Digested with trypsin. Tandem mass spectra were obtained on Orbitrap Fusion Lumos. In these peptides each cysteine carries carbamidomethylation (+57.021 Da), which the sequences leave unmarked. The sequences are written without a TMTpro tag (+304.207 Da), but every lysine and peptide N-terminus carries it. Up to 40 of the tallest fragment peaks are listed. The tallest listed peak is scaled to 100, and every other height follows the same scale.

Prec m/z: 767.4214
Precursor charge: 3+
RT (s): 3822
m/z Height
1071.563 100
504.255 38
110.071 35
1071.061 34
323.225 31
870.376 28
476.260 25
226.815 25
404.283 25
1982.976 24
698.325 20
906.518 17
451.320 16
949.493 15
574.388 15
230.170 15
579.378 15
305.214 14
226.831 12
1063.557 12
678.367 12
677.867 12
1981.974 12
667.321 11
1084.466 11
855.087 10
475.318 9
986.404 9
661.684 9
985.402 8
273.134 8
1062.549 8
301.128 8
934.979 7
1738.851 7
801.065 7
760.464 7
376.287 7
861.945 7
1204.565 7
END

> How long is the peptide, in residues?
Peptide length = 15 residues.

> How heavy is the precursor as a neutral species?
2299.242 Da, calculated as (m/z − 1.00728) × 3.

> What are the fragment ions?
m/z 305.214: intact tag
m/z 376.287: a1
m/z 404.283: b1
m/z 451.320: y1
m/z 475.318: b2
m/z 574.388: b3
m/z 579.378: y3
m/z 677.867: y9^2
m/z 678.367: y9^2 13C
m/z 760.464: b4
m/z 906.518: y6

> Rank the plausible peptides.
VAVWADREYPTEGAK [high, 99%]